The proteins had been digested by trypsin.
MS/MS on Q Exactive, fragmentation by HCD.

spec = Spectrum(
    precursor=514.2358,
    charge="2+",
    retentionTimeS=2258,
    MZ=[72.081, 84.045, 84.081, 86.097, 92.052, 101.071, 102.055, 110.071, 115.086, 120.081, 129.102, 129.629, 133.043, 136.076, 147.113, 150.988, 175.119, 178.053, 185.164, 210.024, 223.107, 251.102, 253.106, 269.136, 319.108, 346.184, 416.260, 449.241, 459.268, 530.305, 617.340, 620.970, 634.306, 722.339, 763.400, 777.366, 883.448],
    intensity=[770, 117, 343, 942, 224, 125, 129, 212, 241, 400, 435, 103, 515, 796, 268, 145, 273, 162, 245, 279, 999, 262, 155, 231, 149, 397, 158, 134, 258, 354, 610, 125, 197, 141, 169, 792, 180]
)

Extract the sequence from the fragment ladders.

With m/z 514.2358 and charge 2+, the precursor has a neutral mass of 1026.457 Da.

y ladder, read from the C-terminal end, beginning with water plus a proton (19.018):
y1 175.119: +156.101 = R
y? 346.184: +171.065 = a gap (could be G + N, in either order)
y? 459.268: +113.084 = L/I
y? 530.305: +71.037 = A
y? 617.340: +87.035 = S
y? 777.366: +160.026 = C(+57.02)
Mass difference, last y ion to MH+: 250.10 = a gap (could be S + Y, in either order)

Putting the steps together: [250.10]C[Carbamidomethyl]SAL[171.065]R. This is not a full sequence. Mass does not tell L from I, so L stands for either.

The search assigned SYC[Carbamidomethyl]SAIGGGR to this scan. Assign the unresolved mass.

250.10 Da is SY, whose residues add up to 250.095.
171.065 Da is GGG, whose residues add up to 171.064.
The peptide's calculated mass is 1026.455 Da.

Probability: 99%
Identified fragments: 86.097 is immonium L/I, 133.043 is immonium C(cam), 136.076 is immonium Y, 175.119 is y(1)+, 223.107 is a(2)+, 251.102 is b(2)+, 319.108 is internal C[Carbamidomethyl]SA, 346.184 is y(4)+, 459.268 is y(5)+, 530.305 is y(6)+, 617.340 is y(7)+, 777.366 is y(8)+